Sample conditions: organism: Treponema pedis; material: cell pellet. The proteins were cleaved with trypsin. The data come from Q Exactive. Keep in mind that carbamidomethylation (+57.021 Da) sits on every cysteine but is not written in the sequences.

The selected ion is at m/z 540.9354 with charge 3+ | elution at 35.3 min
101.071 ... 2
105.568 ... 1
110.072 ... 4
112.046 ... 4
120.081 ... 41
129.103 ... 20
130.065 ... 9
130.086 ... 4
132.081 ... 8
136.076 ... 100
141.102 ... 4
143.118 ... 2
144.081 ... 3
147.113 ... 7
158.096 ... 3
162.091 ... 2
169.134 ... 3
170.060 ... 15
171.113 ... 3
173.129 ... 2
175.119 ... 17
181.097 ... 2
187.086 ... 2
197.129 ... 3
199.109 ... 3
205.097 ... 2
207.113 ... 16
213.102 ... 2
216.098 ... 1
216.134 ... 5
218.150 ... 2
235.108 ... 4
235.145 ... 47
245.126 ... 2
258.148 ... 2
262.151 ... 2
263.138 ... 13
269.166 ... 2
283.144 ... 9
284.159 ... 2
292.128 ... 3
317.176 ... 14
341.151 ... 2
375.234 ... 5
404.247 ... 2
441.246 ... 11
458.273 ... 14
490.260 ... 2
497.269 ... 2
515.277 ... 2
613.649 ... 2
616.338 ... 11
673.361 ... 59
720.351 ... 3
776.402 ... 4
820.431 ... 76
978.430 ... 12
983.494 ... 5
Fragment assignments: {"175.12": "y1", "375.23": "y3", "490.26": "y4", "720.35": "y6", "978.43": "y8"}
Best match: WAGISKEETEDSIR (prob. 90%)
Formula: C69H109N19O26
Calculated mass: 1619.7791 Da
Error: +3.2 ppm
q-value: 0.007
Protein: Cyclic nucleotide-binding protein (TPE_2295, S6A911)
Measured neutral mass: 1619.784 Da
Order taken from the database: W1-K6, T9-E10, S12-I13
Likely also present: VYFGGTPVSR [z=2] - y2 262.15, b2 263.14, y4 458.27, y6 616.34, y7 673.36, y8 820.43, y9 983.49